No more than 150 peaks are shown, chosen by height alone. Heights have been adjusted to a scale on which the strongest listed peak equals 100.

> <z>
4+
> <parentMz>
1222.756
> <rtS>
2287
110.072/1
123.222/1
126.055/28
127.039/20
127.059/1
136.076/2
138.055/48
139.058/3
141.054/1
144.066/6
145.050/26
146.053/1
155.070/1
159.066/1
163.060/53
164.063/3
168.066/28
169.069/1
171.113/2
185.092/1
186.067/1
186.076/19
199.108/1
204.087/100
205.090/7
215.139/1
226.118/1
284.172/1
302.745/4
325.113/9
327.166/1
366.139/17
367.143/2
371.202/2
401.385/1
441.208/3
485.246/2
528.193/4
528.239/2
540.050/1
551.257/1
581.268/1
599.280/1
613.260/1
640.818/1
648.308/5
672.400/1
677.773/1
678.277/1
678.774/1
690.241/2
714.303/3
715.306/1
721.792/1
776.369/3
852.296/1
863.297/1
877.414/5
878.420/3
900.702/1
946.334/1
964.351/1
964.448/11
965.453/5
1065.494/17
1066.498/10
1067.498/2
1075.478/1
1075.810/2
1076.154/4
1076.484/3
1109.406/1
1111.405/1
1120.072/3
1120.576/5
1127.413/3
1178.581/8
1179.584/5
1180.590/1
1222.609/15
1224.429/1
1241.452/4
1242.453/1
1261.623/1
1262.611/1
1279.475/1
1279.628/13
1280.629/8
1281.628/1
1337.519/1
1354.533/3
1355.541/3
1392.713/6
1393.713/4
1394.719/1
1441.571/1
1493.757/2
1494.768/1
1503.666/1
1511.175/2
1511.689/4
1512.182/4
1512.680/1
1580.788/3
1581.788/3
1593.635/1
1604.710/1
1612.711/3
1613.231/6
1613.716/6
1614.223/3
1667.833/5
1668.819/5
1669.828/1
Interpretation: TPQNSADC[Methylthio]TYN[Glycan:HexNAc2Hex9]LSSTLTLTSTQYNSHK picked at isotope +2
Certainty: 90%
Also possible: none
Mods: methylthio (MMTS) blocking on C8 and an N-glycan of composition HexNAc2Hex9 on N11 | Backbone bonds with an ion: 21 of 26 | Measured neutral mass: 4886.995 Da (M+2 peak)
Peak annotations:
oxonium HexNAc	204.087
oxonium HexNAc fragment	138.055
oxonium HexNAc-2H2O	168.066
oxonium HexNAc-H2O	186.076
y9+	1065.494
oxonium HexHexNAc	366.139
y11+	1279.628
y8+	964.448
y9+ M+1	1066.498
y11+ M+1	1280.629
y10+	1178.581
oxonium HexNAc M+1	205.090
oxonium HexNAc fragment	144.066
y12+	1392.713
y5+	648.308
y10+ M+1	1179.584
y7+	877.414
y8+ M+1	965.453
y15+	1667.833
Y0++ M+1	1511.689
Y1+++ M+2	1076.154
oxonium Hex2HexNAc	528.193
Y0++ M+2	1512.182
y12+ M+1	1393.713
b11+	1241.452
y14+	1580.788
Y1++	1612.711
y6+	776.369
b10+	1127.413
oxonium HexNAc fragment M+1	139.058
b7+	714.303
y14+ M+1	1581.788
b12+	1354.533
b4+	441.208
b12+ M+1	1355.541
y7+ M+1	878.420
Y1+++ M+3	1076.484
Y1+++ M+1	1075.810
y3+	371.202
oxonium HexHexNAc M+1	367.143
Y immonium	136.076
y9+ M+2	1067.498
y4+	485.246
a2+	171.113
y13+	1493.757
Y0++	1511.175
b5+	528.239
b9+	964.351
y10+ M+2	1180.590
y11+ M+2	1281.628
b11+ M+1	1242.453
b2+	199.108
b7+ M+1	715.306
y13+ M+1	1494.768
y11-NH3+	1262.611
int. PQNSAD	613.260
Y1+++	1075.478
y2+	284.172
b12-NH3+	1337.519
Y0++ M+3	1512.680
oxonium HexNAc-2H2O M+1	169.069
int. TL	215.139
int. PQ	226.118
y12+ M+2	1394.719

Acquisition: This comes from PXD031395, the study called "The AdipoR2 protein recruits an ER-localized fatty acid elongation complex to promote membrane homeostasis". Organisms in this study: Caenorhabditis elegans and Homo sapiens. Digest: trypsin. Fragmentation = HCD.